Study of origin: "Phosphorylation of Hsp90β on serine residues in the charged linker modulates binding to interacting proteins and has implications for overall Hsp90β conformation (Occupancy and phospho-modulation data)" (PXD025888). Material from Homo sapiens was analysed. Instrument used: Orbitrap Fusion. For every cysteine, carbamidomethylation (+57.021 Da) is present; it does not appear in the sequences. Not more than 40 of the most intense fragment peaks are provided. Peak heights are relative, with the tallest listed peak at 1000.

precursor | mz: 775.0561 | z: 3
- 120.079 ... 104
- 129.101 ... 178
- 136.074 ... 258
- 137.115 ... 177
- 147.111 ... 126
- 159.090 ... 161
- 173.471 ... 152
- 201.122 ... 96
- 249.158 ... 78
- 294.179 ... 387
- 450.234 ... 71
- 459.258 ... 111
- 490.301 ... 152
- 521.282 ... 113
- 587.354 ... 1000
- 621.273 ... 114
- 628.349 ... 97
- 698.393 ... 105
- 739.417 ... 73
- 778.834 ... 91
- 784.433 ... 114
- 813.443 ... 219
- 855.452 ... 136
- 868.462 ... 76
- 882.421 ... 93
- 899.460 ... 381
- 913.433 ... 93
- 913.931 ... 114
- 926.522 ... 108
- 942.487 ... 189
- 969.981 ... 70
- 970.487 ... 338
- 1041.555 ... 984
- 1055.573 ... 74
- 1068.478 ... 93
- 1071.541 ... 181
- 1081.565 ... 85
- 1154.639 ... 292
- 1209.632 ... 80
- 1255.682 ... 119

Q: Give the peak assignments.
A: y1 +K at 147.11 | y2 +F at 294.18 | y4 +PV at 490.30 | y5 +P at 587.35 | y7 +S[+79.9663]Q at 882.42 | y9 +AD at 1068.48 | b7 at 813.44 | b8 +L at 926.52 | b9 +D at 1041.56 | b9²⁺ at 521.28 | b10 +L at 1154.64 | b11 +T at 1255.68 | b11²⁺ at 628.35 | y1-H2O at 129.10 | y7-H3PO4 at 784.43 | y8-H3PO4 at 899.46 | y8-H3PO4²⁺ at 450.23 | y9-H3PO4 at 970.49 | y10-H3PO4 at 1071.54 | int. SL at 201.12 | immonium F at 120.08

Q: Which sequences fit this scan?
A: VSLERLDLDLTADS[+79.9663]QPPVFK, 99%

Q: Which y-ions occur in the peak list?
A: y1, y2, y4, y5, y7 and y9.